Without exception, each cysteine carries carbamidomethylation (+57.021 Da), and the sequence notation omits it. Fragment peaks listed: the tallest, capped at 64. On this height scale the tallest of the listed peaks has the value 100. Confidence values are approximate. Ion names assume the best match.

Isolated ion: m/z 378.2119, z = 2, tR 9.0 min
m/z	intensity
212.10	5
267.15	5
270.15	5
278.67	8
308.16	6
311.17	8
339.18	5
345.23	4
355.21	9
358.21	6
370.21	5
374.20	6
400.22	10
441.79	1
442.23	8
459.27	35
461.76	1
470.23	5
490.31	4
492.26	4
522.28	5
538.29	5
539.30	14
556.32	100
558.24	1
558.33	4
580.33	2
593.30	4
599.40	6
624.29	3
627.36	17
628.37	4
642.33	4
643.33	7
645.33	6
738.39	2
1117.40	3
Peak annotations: 345.23 [y3 +VAR], 459.27 [y4 +N], 556.32 [y5 +P], 278.67 [y5^2+], 627.36 [y6 +A], 442.23 [y4-17], 270.15 [y5-17^2+], 492.26 [b5-18], 212.10 [int(PN)], 311.17 [int(PNV)]
Candidates:
1. QAPNVAR	near certain, 99%
Error: +0.9 ppm | Share of listed intensity explained: 59% | Bonds covered: 4 of 6 | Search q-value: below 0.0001 | Protein: Tryptophan synthase beta chain (trpB, A0A1M5JDA4) | Order not fixed by the main ion series: V5-R7

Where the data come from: Sampled organism(s): Flavobacterium johnsoniae. The protein sample was treated with trypsin for digestion. Acquisition was done on timsTOF Pro.